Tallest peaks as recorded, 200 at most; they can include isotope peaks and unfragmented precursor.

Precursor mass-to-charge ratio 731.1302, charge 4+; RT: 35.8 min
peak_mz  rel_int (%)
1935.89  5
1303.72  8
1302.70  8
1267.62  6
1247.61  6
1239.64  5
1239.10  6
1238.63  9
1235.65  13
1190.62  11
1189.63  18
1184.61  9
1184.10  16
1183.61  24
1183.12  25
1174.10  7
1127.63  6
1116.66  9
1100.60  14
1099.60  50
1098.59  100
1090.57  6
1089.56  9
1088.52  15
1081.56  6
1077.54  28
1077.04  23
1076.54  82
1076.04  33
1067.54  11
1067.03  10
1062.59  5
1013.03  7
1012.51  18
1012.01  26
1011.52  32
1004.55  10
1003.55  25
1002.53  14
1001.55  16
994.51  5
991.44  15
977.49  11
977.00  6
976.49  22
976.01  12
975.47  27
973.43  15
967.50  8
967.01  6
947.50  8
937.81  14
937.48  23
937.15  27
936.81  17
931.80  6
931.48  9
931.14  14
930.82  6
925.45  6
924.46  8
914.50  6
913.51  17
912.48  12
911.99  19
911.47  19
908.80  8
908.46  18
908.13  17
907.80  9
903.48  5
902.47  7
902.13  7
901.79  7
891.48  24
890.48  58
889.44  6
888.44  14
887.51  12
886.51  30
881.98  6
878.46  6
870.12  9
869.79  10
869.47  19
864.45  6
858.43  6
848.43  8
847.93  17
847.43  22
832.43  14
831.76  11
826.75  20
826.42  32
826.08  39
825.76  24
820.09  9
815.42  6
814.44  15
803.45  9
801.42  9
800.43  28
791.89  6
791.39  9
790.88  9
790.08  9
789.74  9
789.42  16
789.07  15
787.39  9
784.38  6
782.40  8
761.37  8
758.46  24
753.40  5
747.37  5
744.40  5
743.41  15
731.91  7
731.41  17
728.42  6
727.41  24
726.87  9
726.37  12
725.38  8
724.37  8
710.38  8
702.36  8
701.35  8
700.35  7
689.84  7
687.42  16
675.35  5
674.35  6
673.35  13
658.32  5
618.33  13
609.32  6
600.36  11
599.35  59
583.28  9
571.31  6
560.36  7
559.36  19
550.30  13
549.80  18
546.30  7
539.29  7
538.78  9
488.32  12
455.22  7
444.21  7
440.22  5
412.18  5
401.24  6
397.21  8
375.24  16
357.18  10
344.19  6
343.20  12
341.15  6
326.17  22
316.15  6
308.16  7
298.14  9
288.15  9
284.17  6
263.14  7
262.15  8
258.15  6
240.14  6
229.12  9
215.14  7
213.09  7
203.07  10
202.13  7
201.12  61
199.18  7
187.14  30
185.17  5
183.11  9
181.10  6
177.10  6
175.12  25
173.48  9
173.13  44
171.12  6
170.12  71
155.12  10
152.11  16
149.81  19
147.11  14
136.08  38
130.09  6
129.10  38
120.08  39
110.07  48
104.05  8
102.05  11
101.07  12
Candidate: LSDLQK[+86.0368]EAEKLESEHPDQAQAILSR (prob. 90%)
Modified residues: hydroxyisobutyrylation on K6
Monoisotopic mass: 2920.4778 Da
Precursor error: +4.8 ppm
Intensity explained: 45%
Backbone bonds with an ion: 23 of 24
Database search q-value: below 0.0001
Protein match: Spectrin beta chain, non-erythrocytic 1 (Sptbn1, Q62261)
Position in protein: 1012-1036
Taxon: Mus musculus
Precursor neutral mass: 2920.492 Da
Order taken from the database: S13-E14
Interpreted peaks: 101.07 = imm. Q, 102.05 = imm. E, 110.07 = imm. H, 173.13 = a(2), 175.12 = y(1), 183.11 = b(2)-H2O, 201.12 = b(2), 202.13 = b(2)+i, 203.07 = SD internal, 213.09 = PD internal, 229.12 = DL internal, 240.14 = EK-H2O internal, 258.15 = EK internal, 262.15 = y(2), 288.15 = a(3), 298.14 = b(3)-H2O, 316.15 = b(3), 326.17 = K[+86.0368]E-H2O internal, 341.15 = PDQ internal, 343.20 = QK[+86.0368] internal, 344.19 = K[+86.0368]E internal, 357.18 = DLQ internal, 375.24 = y(3), 412.18 = PDQA internal, 444.21 = SDLQ internal, 488.32 = y(4), 539.29 = b(5)-H2O, 549.80 = y(10)²⁺, 550.30 = y(10)²⁺+i, 559.36 = y(5), 560.36 = y(5)+i, 571.31 = DLQK[+86.0368] internal, 609.32 = y(11)-H2O²⁺, 618.33 = y(11)²⁺, 687.42 = y(6), 726.37 = y(13)²⁺, 726.87 = y(13)²⁺+i, 753.40 = b(6)-H2O, 758.46 = y(7), 789.07 = y(20)³⁺, 790.88 = y(14)²⁺, 791.39 = y(14)²⁺+i, 791.89 = y(14)²⁺+2i, 831.76 = y(21)³⁺, 847.43 = y(15)²⁺, 847.93 = y(15)²⁺+i, 848.43 = y(15)²⁺+2i, 869.47 = y(8)-NH3, 886.51 = y(8), 907.80 = y(23)³⁺, 908.13 = y(23)³⁺+i, 908.46 = y(23)³⁺+2i, 908.80 = y(23)³⁺+3i, 911.47 = y(16)²⁺, 936.81 = y(24)³⁺, 937.15 = y(24)³⁺+i, 967.01 = y(17)-H2O²⁺, 967.50 = y(17)-NH3²⁺, 976.01 = y(17)²⁺, 1001.55 = y(9), 1002.53 = y(18)-H2O²⁺, 1011.52 = y(18)²⁺, 1067.03 = y(19)-H2O²⁺, 1067.54 = y(19)-H2O²⁺+i, 1076.04 = y(19)²⁺, 1076.54 = y(19)²⁺+i, 1077.04 = y(19)²⁺+2i, 1077.54 = y(19)²⁺+3i, 1081.56 = y(10)-NH3, 1098.59 = y(10), 1099.60 = y(10)+i, 1100.60 = y(10)+2i, 1174.10 = y(20)-H2O²⁺, 1183.12 = y(20)²⁺, 1235.65 = y(11), 1238.63 = y(21)-NH3²⁺

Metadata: The sample analysed here came from Mus musculus. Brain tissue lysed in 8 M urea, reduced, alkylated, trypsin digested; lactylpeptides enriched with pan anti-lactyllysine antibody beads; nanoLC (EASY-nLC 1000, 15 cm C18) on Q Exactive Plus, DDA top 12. Protease: trypsin. Fragmentation was carried out by HCD, with Q Exactive Plus as the instrument.